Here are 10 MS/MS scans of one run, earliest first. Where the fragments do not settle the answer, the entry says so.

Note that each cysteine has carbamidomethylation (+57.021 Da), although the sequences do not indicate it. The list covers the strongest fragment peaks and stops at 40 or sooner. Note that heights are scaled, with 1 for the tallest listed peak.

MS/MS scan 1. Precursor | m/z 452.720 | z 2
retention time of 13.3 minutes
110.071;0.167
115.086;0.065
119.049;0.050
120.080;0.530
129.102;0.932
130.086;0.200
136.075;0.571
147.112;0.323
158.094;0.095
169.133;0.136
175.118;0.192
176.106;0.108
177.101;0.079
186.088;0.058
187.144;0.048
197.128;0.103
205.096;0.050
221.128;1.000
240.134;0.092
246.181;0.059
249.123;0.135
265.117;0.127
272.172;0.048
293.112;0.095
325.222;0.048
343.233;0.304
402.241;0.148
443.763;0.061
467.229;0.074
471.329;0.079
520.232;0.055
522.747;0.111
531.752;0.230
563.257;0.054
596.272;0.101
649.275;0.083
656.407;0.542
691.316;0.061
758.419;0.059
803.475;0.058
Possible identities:
* AALEEESR (0.70)
Neutral mass: 903.425 Da
Interpreted peaks:
y(1)	175.118
y(1)-NH3	158.094
y(5)	649.275
a(2)	115.086
y(4)	520.232

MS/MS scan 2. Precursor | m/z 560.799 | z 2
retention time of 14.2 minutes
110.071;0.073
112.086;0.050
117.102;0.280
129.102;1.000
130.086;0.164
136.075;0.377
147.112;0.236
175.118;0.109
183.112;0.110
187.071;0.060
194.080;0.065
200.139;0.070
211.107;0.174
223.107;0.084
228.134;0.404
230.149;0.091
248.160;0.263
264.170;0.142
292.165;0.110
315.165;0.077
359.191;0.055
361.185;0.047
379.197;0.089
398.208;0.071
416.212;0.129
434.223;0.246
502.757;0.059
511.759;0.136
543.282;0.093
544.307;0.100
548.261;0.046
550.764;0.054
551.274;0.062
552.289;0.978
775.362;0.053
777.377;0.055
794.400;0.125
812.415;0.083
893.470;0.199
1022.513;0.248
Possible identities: unknown
Neutral mass: 1119.583 Da

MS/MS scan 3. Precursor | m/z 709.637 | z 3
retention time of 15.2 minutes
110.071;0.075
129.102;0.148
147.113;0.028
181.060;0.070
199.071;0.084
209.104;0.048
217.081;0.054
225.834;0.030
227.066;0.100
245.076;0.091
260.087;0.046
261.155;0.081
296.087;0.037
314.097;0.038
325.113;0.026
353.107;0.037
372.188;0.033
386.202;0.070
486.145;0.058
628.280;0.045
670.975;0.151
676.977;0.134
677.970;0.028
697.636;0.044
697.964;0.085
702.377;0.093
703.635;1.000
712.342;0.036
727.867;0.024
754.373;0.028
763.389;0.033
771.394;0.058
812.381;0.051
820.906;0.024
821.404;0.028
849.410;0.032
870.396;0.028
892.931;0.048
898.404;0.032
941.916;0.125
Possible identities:
* EDSGDAEAHAFKS(ph)PSKENK (0.98)
Intensity explained: 80%
Taxon: Homo sapiens
Neutral mass: 2125.889 Da
Interpreted peaks:
prec-H2O^3	703.635
y(1)-H2O	129.102
prec-H3PO4^3	676.977
y(17)^2	941.916
b(2)-H2O	227.066
y(6)	702.377
b(2)	245.076
y(2)	261.155
imm H	110.071
y(7)-H3PO4^2	386.202
y(7)-H3PO4	771.394
b(5)-H2O	486.145
a(2)	217.081
y(14)^2	812.381
y(17)-H3PO4^2	892.931
int AH	209.104
int DSG	260.087
y(17)^3	628.280
b(3)-H2O	314.097
y(12)^2	712.342
y(3)-H2O	372.188
y(14)-H3PO4^2	763.389
y(16)-H3PO4^2	849.410
y(16)^2	898.404
y(15)-H3PO4^2 iso1	821.404
y(1)	147.113
y(15)-H3PO4^2	820.906
y(13)-H3PO4^2	727.867

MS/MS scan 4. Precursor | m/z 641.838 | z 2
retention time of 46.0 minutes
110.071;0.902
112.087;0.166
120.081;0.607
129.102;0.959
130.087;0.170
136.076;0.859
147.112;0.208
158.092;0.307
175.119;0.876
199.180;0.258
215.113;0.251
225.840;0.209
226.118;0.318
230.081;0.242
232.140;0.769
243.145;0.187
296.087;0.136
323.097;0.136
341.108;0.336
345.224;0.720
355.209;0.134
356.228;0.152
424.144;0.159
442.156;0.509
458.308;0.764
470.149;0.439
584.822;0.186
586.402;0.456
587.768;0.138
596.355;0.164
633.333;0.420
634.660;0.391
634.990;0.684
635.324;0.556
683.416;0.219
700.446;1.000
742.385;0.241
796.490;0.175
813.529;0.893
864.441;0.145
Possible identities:
* NDE(-h2o)ELNKLLGR (0.65)
* ND(-h2o)EELNKLLGR (0.20)
Neutral mass: 1281.661 Da
Interpreted peaks, taking the likeliest candidate:
y(6)	700.446
y(7)	813.529
y(1)	175.119
y(2)	232.140
y(4)	458.308
y(3)	345.224
a(4)	442.156
y(5)	586.402
b(4)	470.149
prec-NH3^2	633.333
b(3)	341.108
y(1)-NH3	158.092
y(2)-NH3	215.113
y(6)-NH3	683.416
int NK	243.145
y(10)^2	584.822
imm R-NH3	112.087
int LNK	356.228
b(3)-H2O	323.097

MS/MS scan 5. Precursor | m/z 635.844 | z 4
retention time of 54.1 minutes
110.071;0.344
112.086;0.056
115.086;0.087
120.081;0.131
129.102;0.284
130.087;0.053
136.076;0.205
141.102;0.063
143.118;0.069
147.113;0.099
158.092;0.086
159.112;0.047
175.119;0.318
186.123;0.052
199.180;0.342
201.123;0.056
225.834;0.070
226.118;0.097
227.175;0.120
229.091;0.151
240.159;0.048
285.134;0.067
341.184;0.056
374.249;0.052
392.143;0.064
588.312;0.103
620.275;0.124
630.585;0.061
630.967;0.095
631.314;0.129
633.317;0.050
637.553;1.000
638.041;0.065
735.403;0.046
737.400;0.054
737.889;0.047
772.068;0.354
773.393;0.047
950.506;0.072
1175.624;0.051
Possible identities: unidentified
Neutral mass: 2539.347 Da

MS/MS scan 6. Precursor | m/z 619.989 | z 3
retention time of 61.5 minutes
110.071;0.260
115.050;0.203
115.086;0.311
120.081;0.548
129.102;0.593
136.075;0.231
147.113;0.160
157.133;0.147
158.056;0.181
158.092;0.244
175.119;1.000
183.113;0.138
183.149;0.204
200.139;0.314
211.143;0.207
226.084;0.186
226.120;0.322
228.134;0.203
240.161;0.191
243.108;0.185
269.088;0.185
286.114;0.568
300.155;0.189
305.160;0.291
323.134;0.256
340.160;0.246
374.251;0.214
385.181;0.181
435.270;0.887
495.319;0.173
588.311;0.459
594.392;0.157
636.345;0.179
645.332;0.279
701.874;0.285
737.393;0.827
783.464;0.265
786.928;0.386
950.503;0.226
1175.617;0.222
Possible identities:
* (carb)-NQVALNPQNTVFDAKR (0.75)
Neutral mass: 1856.945 Da
Interpreted peaks:
y(1)	175.119
y(13)^2	737.393
b(2)	286.114
imm F	120.081
y(10)^2	588.311
y(14)^2	786.928
int PQ	226.120
int AK	200.139
y(12)^2	701.874
y(11)^2	645.332
int NPQ	340.160
y(1)-NH3	158.092
y(8)	950.503
y(10)	1175.617
y(3)	374.251
int QV	228.134
b(2)-NH3	269.088
int QN	243.108
b(3)	385.181
b(1)	158.056
y(5)	636.345

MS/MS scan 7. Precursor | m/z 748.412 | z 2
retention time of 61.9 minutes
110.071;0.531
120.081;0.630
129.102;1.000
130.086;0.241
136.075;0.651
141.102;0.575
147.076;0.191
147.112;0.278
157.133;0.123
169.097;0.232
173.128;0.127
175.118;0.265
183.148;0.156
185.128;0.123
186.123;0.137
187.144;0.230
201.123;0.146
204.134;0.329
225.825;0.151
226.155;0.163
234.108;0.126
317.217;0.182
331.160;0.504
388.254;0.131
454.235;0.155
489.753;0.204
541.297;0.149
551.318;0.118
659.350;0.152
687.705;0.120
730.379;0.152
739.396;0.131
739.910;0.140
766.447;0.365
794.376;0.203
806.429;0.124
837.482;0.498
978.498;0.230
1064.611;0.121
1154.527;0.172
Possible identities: none found
Neutral mass: 1494.809 Da

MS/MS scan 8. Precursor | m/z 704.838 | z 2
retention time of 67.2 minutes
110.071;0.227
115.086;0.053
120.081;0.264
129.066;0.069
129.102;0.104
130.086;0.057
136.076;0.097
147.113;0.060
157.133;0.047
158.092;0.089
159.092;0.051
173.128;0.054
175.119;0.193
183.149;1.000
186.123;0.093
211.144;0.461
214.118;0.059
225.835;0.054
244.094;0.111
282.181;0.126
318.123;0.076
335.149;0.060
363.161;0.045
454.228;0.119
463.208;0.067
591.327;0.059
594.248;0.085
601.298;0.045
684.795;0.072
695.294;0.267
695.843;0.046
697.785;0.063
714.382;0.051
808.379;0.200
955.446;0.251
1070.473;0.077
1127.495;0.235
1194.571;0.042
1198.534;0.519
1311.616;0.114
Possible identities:
* PLAGDFITMQCR (0.99)
Intensity explained: 78%
Taxon: Homo sapiens
Neutral mass: 1407.661 Da
Specificity: one end was not made by the enzyme
Interpreted peaks:
a(2)	183.149
y(10)	1198.534
b(2)	211.144
y(5)	695.294
imm F	120.081
y(7)	955.446
y(9)	1127.495
y(6)	808.379
y(1)	175.119
b(3)	282.181
b(5)	454.228
y(11)	1311.616
int AGD	244.094
y(1)-NH3	158.092
y(4)	594.248
y(8)	1070.473
y(2)-NH3	318.123
int AG	129.066
y(3)	463.208
y(2)	335.149
b(7)	714.382
b(6)	601.298

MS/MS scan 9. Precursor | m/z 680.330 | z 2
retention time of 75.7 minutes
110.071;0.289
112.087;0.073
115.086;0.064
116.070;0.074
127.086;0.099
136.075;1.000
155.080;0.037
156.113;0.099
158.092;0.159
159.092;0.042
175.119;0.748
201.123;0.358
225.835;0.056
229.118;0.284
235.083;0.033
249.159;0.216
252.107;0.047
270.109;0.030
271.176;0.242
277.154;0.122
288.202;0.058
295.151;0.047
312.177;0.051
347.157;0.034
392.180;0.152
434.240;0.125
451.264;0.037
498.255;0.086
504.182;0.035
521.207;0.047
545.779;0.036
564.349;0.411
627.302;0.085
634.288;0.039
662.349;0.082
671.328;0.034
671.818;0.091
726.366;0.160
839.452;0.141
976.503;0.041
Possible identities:
* GPDNHLVEWHR (0.99)
Intensity explained: 41%
Neutral mass: 1358.645 Da
Specificity: one end was not made by the enzyme
Interpreted peaks:
y(1)	175.119
imm H	110.071
y(5)	726.366
y(1)-NH3	158.092
y(6)	839.452
a(2)	127.086
prec-NH3^2	671.818
y(3)	498.255
y(4)	627.302
imm R-NH3	112.087
y(2)	312.177
b(5)-H2O^2	252.107
b(5)	521.207
y(2)-NH3	295.151
imm W	159.092
y(7)	976.503
b(6)	634.288
b(2)	155.080
y(8)^2	545.779
b(5)-NH3	504.182
prec-H2O^2	671.328
b(3)	270.109

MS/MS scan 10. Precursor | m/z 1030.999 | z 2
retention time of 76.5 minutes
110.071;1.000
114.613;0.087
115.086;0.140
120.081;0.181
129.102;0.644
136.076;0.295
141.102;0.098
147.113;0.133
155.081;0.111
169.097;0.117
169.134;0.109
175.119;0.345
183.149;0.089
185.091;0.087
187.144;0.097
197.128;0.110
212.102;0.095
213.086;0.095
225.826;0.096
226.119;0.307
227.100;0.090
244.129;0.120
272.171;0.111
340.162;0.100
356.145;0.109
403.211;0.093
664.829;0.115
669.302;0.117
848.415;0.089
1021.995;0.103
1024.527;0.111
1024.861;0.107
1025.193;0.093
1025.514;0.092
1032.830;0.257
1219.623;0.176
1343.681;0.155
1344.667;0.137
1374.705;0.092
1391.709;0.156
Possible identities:
* GEDKTFYPEEISSMVLSK with an M+1 precursor (0.55)
Neutral mass: 2059.983 Da (M+1 peak)
Interpreted peaks:
y(1)-H2O	129.102
imm Y	136.076
imm F	120.081
y(11)	1219.623
y(1)	147.113
prec-NH3^2	1021.995

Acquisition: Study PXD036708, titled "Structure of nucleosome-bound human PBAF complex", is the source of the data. Taxon: Homo sapiens. Protease used: trypsin. Acquired on Q Exactive with HCD.